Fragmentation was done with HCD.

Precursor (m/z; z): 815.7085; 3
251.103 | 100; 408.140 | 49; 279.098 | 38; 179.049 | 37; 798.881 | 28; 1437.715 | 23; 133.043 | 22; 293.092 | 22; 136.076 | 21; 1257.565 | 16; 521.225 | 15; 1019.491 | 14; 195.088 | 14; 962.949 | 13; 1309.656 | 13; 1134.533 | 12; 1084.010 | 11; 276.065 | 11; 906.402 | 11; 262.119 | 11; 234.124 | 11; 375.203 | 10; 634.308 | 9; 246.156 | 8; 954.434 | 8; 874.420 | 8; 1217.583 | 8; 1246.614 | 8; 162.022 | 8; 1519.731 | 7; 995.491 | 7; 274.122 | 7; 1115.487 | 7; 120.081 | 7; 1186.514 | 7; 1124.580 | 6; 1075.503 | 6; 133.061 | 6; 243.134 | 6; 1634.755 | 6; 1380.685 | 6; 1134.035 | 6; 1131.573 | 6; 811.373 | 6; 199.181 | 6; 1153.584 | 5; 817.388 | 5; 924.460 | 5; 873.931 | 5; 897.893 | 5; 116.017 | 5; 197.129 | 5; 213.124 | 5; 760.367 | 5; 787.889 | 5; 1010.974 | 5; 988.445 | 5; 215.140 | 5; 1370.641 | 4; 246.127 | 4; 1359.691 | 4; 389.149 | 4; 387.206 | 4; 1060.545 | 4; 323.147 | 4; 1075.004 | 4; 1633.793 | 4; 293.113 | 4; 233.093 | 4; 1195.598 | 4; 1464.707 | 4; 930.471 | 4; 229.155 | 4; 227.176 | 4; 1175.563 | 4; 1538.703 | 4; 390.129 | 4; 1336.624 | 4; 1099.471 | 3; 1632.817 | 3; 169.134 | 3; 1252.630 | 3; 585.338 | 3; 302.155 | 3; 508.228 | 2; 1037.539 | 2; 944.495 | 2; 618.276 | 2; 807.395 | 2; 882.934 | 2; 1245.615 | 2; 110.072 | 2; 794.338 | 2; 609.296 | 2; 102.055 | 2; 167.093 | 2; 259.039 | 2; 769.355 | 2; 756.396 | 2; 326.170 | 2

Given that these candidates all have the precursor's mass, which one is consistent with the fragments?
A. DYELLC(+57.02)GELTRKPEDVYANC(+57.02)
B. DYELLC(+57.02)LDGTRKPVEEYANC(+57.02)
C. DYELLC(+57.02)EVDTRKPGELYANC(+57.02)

Choice B (DYELLC(+57.02)LDGTRKPVEEYANC(+57.02)). Matched b and y ions: 12 for A, 15 for B and 12 for C.

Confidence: near certain
Peak annotations:
179.049 y1+
293.092 y2+
1538.703 y13+
906.402 y15++
962.949 y16++
1019.491 y17++
1084.010 y18++
279.098 b2+
408.140 b3+
521.225 b4+
634.308 b5+
794.338 b6+
1336.624 b11+
1464.707 b12+
1134.035 b19++
276.065 y2-NH3+
1634.755 y14-NH3+
817.388 y14-H2O++
897.893 y15-NH3++
954.434 y16-NH3++
1010.974 y17-NH3++
1075.004 y18-H2O++
1075.503 y18-NH3++
390.129 b3-H2O+
251.103 a2+
169.134 PV-CO internal
197.129 PV internal
199.181 LL-CO internal
215.140 EL-CO internal
227.176 LL internal
243.134 EL internal
246.127 LC(+57.02)-CO internal
274.122 LC(+57.02) internal
293.113 YE internal
326.170 PVE internal
387.206 LLC(+57.02) internal
389.149 C(+57.02)LD internal
618.276 PVEEY internal
102.055 imm. E
133.043 imm. C(cam)
136.076 imm. Y
1134.533 b19++ isotope